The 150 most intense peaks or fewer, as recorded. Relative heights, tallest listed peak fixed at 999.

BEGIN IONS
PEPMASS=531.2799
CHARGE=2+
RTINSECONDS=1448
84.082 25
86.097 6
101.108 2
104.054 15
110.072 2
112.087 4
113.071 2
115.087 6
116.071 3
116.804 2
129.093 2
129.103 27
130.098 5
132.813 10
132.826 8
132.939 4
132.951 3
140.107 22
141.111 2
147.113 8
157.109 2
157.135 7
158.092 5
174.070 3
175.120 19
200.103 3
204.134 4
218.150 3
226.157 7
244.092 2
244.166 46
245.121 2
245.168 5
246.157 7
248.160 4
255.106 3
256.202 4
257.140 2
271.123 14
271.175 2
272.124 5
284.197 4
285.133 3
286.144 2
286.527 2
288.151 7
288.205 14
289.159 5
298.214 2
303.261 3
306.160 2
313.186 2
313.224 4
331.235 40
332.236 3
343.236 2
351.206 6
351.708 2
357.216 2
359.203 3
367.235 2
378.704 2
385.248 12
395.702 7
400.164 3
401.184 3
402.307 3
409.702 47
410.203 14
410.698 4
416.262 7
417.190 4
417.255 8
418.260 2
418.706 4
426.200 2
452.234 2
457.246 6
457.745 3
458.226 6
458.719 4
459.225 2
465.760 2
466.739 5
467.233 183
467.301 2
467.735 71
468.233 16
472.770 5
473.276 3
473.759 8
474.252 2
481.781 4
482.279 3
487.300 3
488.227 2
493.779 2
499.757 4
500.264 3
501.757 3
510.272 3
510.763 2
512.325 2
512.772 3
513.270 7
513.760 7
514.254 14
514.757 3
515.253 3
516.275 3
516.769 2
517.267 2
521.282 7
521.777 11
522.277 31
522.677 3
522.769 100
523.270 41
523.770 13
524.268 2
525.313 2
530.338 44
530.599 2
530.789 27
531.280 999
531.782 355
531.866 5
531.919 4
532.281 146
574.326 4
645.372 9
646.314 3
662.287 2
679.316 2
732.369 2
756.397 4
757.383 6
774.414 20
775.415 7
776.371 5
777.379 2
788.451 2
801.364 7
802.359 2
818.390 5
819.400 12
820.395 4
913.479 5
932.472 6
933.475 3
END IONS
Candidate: MREASSRPK, confident
PTMs: none
Elemental formula: C42H76N16O14S
Precursor error: +0.5 ppm
Matched intensity: 71%
Bond coverage: 8 of 8
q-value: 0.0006
Protein: Endophilin-A2 (SH3GL1, Q99961)
Annotation: 147.113 is y1+; 244.166 is y2+; 487.300 is y4+; 574.326 is y5+; 645.372 is y6+; 774.414 is y7+; 465.760 is y8++; 288.151 is b2+; 417.190 is b3+; 488.227 is b4+; 662.287 is b6+; 818.390 is b7+; 409.702 is b7++; 458.226 is b8++; 129.103 is y1-H2O+; 226.157 is y2-H2O+; 756.397 is y7-H2O+; 757.383 is y7-NH3+; 378.704 is y7-H2O++; 913.479 is y8-NH3+; 457.246 is y8-NH3++; 271.123 is b2-NH3+; 400.164 is b3-NH3+; 801.364 is b7-NH3+; 401.184 is b7-NH3++; 522.277 is p-H2O++; 522.769 is p-NH3++; 531.280 is p++; 84.082 is immonium K-NH3; 101.108 is immonium K; 104.054 is immonium M; 112.087 is immonium R-NH3; 245.168 is y2+ isotope; 272.124 is b2-NH3+ isotope; 410.203 is b7++ isotope; 457.745 is y8-NH3++ isotope; 523.270 is p-NH3++ isotope; 523.770 is p-NH3++ 2nd isotope; 524.268 is p-NH3++ 3rd isotope; 531.782 is p++ isotope; 532.281 is p++ 2nd isotope; 775.415 is y7+ isotope

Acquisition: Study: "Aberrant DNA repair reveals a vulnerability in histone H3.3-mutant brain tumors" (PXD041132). The biological source of the sample is Homo sapiens. Recorded for this sample: strain: U2OS; material: cells (histone gel bands from total extract). The peptides come from proteins digested with trypsin. Mass spectrometer: Q Exactive HF. Fragmentation method: HCD.